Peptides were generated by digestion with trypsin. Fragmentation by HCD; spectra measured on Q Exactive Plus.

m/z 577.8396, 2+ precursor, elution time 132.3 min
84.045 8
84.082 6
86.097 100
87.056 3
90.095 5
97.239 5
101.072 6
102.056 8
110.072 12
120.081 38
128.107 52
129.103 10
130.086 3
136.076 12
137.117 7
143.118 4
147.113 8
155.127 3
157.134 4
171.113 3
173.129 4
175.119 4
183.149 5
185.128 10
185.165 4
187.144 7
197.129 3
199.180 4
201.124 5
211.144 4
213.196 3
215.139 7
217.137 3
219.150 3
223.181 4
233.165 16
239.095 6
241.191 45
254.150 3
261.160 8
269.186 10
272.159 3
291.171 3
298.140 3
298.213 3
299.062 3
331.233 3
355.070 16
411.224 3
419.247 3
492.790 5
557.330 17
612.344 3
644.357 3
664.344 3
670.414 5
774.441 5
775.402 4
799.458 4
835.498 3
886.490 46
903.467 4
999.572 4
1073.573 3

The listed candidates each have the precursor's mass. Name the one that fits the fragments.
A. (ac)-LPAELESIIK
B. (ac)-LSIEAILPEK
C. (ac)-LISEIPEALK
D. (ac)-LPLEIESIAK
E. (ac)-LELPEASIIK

Option C: (ac)-LISEIPEALK.

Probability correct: 90%
Ion assignments:
* 84.045 = imm E-H2O
* 84.082 = imm K-NH3
* 86.097 = imm L/I
* 102.056 = imm E
* 128.107 = a1
* 129.103 = y1-H2O
* 130.086 = y1-NH3
* 147.113 = y1
* 157.134 = int(AL-CO)
* 173.129 = int(IS-CO)
* 183.149 = int(IP-CO)
* 185.128 = int(AL)
* 201.124 = int(IS)
* 211.144 = int(IP)
* 241.191 = a2
* 269.186 = b2
* 298.140 = int(PEA)
* 331.233 = y3
* 411.224 = int(IPEA)
* 557.330 = y5
* 670.414 = y6
* 799.458 = y7
* 886.490 = y8
* 999.572 = y9